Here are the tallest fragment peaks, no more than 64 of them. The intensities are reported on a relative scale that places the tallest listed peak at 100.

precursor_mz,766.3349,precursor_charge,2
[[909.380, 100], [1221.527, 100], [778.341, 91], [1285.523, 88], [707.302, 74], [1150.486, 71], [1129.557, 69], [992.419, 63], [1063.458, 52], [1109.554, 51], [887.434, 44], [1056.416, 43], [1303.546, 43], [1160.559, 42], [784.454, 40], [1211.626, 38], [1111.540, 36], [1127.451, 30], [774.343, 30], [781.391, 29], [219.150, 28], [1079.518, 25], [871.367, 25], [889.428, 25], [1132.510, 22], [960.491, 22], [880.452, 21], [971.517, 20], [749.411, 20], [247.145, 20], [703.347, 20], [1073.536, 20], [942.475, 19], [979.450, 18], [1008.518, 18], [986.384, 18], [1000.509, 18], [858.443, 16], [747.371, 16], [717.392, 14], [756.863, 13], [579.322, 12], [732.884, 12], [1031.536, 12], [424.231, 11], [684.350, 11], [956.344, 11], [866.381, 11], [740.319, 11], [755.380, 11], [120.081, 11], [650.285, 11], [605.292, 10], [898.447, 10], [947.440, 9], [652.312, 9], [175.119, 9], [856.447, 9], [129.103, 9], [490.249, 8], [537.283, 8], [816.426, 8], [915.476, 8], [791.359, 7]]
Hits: {"FVASAM(ox)MAGC(cam)DDLK": "98%"}
Modified residues: oxidation on M6 and carbamidomethylation on C10 | Formula: C63H102N16O22S3 | Matched intensity: 45% | Cleavages seen: 8 of 13 | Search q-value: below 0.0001 | Protein's organism: Toxoplasma gondii | Observed mass: 1530.655 Da
Fragment ions: 120.081 = immonium F, 129.103 = y1-H2O, 219.150 = a2, 247.145 = b2, 490.249 = y4, 650.285 = y5, 707.302 = y6, 778.341 = y7, 909.380 = y8, 992.419 = y9-CH4SO, 1056.416 = y9, 1063.458 = y10-CH4SO, 1127.451 = y10, 1150.486 = y11-CH4SO, 1221.527 = y12-CH4SO, 1285.523 = y12

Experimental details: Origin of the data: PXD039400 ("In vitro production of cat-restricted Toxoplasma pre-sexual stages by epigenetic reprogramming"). Organisms in this study: Homo sapiens and Toxoplasma gondii RH. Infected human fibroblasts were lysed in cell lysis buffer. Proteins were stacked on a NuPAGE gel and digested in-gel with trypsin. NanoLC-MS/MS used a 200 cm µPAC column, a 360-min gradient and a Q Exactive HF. The sample: strain: RH AP2XII-1 mAID / AP2XI-2 mAID; material: infected human foreskin fibroblast cells; genotype: AP2XII-1 and AP2XI-2 conditional double knockdown (auxin-inducible degron); treatment: indole-3-acetic acid (AP2 depletion); time: 48 h; medium: DMEM with 10% fetal bovine serum. The proteins had been digested by trypsin. Instrument of acquisition: Q Exactive HF.